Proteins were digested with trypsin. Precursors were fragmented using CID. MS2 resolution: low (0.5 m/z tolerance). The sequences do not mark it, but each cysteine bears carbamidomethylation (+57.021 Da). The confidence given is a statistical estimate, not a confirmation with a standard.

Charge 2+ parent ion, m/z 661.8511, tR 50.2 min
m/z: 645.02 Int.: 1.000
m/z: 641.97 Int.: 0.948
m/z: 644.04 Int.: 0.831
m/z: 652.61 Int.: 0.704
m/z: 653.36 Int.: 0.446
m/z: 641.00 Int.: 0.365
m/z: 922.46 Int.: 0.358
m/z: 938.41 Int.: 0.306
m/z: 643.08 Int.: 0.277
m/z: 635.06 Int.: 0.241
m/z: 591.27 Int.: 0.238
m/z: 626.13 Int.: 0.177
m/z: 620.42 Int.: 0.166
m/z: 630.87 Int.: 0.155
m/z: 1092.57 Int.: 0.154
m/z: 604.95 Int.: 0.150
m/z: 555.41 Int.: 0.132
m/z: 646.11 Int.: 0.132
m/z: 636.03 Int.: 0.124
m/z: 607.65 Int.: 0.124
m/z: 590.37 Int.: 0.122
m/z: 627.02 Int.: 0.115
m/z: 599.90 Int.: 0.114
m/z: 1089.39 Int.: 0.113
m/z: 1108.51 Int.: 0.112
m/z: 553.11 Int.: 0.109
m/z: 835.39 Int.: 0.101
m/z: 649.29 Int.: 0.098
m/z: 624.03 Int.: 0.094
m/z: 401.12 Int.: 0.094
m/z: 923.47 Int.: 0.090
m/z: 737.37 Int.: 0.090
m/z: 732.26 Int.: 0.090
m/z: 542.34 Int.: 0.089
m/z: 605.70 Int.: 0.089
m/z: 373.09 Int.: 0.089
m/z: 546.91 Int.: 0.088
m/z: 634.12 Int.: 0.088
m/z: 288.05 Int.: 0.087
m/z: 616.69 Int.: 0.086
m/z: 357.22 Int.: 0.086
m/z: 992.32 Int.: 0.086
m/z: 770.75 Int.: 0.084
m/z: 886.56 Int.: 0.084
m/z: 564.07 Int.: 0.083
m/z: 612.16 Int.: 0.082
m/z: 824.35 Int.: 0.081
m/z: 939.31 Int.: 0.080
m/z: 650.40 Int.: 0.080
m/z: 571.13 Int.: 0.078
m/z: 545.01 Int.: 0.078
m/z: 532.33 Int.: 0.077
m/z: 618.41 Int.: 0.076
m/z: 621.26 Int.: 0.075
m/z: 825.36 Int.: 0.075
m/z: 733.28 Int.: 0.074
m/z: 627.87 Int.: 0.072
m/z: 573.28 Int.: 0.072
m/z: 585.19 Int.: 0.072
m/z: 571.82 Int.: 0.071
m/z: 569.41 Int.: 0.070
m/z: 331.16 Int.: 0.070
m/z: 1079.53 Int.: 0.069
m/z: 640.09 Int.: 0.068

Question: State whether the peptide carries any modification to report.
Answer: No, none.

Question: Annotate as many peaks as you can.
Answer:
y5: 590.37
y6: 737.37
y7: 824.35
y8: 938.41
y10: 1108.51
b10: 1089.39
y5-NH3: 573.28
b6-NH3: 569.41
a4: 357.22
prec-H2O++: 652.61
y8 isotope: 939.31

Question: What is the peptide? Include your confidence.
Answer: {"LTGINSFQDISK": "confident"}

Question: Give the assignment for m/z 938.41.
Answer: m/z 938.41 is identified as y8, representing the last 8 residues (NSFQDISK), charge 1+.

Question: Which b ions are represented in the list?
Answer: b10.

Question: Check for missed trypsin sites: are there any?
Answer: The peptide contains none.